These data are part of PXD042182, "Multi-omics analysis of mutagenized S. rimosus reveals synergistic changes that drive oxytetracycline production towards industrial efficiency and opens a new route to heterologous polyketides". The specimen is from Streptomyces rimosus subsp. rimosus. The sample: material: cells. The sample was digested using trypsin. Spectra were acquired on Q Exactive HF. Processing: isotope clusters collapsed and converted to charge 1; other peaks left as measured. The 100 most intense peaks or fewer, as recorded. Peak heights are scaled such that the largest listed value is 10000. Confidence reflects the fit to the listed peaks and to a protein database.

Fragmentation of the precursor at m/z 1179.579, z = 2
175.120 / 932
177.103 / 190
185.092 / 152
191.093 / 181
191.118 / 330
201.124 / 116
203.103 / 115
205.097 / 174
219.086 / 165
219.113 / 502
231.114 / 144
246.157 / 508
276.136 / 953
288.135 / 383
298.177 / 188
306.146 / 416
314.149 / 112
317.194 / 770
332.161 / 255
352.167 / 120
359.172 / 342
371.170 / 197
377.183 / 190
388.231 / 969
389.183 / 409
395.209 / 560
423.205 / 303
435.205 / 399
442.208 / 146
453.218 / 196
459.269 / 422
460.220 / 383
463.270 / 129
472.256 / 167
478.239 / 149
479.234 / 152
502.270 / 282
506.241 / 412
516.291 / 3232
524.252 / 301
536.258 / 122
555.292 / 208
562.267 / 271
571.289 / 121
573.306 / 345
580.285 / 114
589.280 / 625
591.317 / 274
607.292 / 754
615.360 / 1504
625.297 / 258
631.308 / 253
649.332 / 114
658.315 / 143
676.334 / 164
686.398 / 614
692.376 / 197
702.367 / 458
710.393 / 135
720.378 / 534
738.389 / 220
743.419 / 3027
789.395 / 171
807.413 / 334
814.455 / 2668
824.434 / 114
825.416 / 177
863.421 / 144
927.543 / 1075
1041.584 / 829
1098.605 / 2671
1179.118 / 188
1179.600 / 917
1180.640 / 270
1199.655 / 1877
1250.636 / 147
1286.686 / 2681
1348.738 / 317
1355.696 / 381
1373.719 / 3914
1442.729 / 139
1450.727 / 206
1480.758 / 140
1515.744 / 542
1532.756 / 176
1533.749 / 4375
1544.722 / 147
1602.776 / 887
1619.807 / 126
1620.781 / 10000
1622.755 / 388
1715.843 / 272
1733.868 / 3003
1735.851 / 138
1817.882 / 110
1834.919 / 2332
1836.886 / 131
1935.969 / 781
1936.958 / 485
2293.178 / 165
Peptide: AFGFTTLSC[+57.0215]SSTGNLAGAVGAAAAR
Probability: 99%
Mods: carbamidomethylation on C9; Formula: C100H160N30O34S; Calculated mass: 2357.1434 Da; Cleavages seen: 23 of 24; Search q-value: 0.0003; Organism: Streptomyces rimosus; Observed mass: 2357.143 Da
What each peak is:
175.120,y1
177.103,internal-FG-CO
185.092,internal-TT-H2O
191.118,a2
201.124,internal-LS
203.103,internal-TT
205.097,internal-FG
219.113,b2
246.157,y2
276.136,b3
288.135,internal-GFT-H2O
306.146,internal-GFT
317.194,y3
352.167,internal-FGF
388.231,y4
395.209,a4
423.205,b4
453.218,internal-FGFT
459.269,y5
506.241,b5-H2O
516.291,y6
524.252,b5
607.292,b6-H2O
615.360,y7
625.297,b6
686.398,y8
710.393,a7
720.378,b7-H2O
738.389,b7
743.419,y9
807.413,b8-H2O
814.455,y10
825.416,b8
927.543,y11
1041.584,y12
1098.605,y13
1199.655,y14
1286.686,y15
1355.696,y16-H2O
1373.719,y16
1515.744,y17-H2O
1533.749,y17
1544.722,b15
1602.776,y18-H2O
1620.781,y18
1715.843,y19-H2O
1733.868,y19
1817.882,y20-NH3
1834.919,y20
1935.969,y21
1936.958,y21 iso1